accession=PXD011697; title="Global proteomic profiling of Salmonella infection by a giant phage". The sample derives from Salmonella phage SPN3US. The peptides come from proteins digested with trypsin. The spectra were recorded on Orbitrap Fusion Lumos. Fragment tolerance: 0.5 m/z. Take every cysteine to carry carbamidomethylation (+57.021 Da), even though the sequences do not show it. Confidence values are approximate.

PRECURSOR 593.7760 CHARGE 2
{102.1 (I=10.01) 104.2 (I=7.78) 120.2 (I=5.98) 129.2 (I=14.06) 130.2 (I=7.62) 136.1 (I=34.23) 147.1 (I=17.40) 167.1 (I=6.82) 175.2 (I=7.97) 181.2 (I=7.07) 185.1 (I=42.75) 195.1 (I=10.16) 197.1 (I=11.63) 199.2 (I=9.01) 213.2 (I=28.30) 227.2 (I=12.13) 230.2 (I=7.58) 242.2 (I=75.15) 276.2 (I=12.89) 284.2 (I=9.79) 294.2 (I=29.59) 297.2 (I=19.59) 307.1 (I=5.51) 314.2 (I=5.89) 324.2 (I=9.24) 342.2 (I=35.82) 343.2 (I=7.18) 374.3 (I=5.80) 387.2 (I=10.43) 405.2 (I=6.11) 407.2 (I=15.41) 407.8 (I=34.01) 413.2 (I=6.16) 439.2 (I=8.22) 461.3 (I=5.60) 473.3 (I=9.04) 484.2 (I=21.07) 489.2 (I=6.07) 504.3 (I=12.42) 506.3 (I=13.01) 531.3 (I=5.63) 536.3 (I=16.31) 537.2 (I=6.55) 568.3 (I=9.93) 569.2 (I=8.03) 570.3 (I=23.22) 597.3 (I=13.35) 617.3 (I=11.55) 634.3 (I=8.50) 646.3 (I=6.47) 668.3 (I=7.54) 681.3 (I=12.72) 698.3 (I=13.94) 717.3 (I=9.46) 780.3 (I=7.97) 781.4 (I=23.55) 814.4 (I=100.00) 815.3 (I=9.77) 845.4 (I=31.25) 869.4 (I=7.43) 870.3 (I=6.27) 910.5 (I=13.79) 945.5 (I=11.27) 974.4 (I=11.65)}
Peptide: DPEFQYIM[Oxidation]K, probability 99%
Modifications: oxidation on M8; Elemental formula: C54H79N11O17S; Calculated mass: 1185.5376 Da; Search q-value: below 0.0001; Measured neutral mass: 1185.537 Da
Fragment matches:
imm(F)	120.2
y1-H2O	129.2
imm(Y)	136.1
y1	147.1
a2	185.1
b2-H2O	195.1
b2	213.2
y2-H2O	276.2
y2	294.2
a3	314.2
b3-H2O	324.2
b3	342.2
y3	407.2
a4	461.3
b4	489.2
y8²⁺	536.3
y4	570.3
b5	617.3
y5-NH3	681.3
y5	698.3
b6	780.3
y6	845.4
y7	974.4